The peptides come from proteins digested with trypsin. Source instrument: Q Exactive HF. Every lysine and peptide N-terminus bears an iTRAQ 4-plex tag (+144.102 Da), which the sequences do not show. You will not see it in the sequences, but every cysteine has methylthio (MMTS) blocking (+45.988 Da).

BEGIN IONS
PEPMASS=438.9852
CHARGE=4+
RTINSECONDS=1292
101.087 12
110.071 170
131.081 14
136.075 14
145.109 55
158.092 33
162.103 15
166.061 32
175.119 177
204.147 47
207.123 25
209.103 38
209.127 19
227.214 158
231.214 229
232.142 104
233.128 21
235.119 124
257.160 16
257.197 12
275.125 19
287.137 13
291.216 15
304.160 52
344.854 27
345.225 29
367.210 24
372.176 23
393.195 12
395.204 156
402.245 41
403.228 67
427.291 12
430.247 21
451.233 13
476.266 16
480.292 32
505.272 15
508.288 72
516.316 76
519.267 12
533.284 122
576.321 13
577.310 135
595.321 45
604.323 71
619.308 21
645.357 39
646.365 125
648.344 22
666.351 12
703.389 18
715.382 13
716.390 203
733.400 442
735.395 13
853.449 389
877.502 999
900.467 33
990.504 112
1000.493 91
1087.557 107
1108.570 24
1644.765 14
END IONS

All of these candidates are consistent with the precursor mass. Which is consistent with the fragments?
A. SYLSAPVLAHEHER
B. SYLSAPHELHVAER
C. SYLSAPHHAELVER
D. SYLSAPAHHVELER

Answer: C
b and y ions matched: 9 for A, 11 for B, 18 for C and 13 for D.

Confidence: high
Peak annotations: 175.119 = y1; 304.160 = y2; 403.228 = y3; 516.316 = y4; 645.357 = y5; 716.390 = y6; 853.449 = y7; 990.504 = y8; 1087.557 = y9; 232.142 = b1; 395.204 = b2; 508.288 = b3; 595.321 = b4; 666.351 = b5; 900.467 = b7; 519.267 = b8^2+; 1108.570 = b9; 619.308 = b10^2+; 158.092 = y1-NH3; 287.137 = y2-NH3; 577.310 = b4-H2O; 648.344 = b5-H2O; 204.147 = a1; 367.210 = a2; 480.292 = a3; 207.123 = internal-PH-CO; 209.103 = internal-HA; 235.119 = internal-PH; 275.125 = internal-HH; 372.176 = internal-PHH; 110.071 = H immonium; 136.075 = Y immonium; 145.109 = tag ion